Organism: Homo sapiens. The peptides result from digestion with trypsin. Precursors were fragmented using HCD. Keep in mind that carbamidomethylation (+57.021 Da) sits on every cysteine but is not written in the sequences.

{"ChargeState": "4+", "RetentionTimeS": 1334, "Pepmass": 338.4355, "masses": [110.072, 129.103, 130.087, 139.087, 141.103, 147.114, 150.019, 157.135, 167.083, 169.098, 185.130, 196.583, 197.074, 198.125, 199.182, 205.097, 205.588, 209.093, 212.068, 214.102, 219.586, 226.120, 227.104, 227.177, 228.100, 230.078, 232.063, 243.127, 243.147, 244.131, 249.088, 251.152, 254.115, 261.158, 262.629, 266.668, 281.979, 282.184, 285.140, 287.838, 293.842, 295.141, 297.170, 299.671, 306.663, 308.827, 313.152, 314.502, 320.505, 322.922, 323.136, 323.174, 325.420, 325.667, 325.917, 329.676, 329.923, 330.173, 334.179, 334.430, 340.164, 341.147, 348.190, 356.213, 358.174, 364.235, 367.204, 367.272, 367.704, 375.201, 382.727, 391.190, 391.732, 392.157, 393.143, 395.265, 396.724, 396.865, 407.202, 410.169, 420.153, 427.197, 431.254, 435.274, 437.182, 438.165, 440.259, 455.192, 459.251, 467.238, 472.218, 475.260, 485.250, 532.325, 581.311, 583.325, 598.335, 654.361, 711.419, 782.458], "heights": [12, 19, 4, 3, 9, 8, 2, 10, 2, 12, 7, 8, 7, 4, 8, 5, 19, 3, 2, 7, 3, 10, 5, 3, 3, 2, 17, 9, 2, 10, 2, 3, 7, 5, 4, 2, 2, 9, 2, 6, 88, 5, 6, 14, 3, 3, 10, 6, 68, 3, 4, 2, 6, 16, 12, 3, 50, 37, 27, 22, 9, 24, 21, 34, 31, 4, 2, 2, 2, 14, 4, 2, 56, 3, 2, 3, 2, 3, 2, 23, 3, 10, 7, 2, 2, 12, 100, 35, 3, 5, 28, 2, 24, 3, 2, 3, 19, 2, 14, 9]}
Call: KDNNPALLHSNK - 99%
Formula: C57H95N19O19; Monoisotopic mass: 1349.7052 Da; Error: +5.7 ppm; Protein: SHC-transforming protein 4 (SHC4, Q6S5L8); Measured neutral mass: 1349.713 Da; Residues whose order the peaks leave open: K1-D2
Peak labels: 110.072 = Imm-H | 129.103 = y1-H2O | 130.087 = y1-NH3 | 141.103 = PA-CO internal | 147.114 = y1 | 157.135 = AL-CO internal | 169.098 = PA internal | 185.130 = AL internal | 199.182 = LL-CO internal | 226.120 = b2-H2O | 227.104 = b2-NH3 | 227.177 = LL internal | 228.100 = b4-NH3²⁺ | 230.078 = DN internal | 243.127 = y4²⁺ | 243.147 = y2-H2O | 244.131 = b2 | 251.152 = LH internal | 261.158 = y2 | 282.184 = PAL internal | 285.140 = b5²⁺ | 293.842 = y8³⁺ | 299.671 = y5²⁺ | 334.179 = precursor-NH3⁴⁺ | 334.430 = precursor-NH3⁴⁺ M+1 | 340.164 = b3-H2O | 341.147 = b3-NH3 | 348.190 = y3 | 356.213 = y6²⁺ | 358.174 = b3 | 364.235 = LLH internal | 382.727 = y7-H2O²⁺ | 391.732 = y7²⁺ | 395.265 = PALL internal | 431.254 = y8-H2O²⁺ | 435.274 = ALLH internal | 440.259 = y8²⁺ | 455.192 = b4-NH3 | 467.238 = y4-H2O | 472.218 = b4 | 485.250 = y4 | 532.325 = PALLH internal | 581.311 = y5-NH3 | 598.335 = y5 | 711.419 = y6 | 782.458 = y7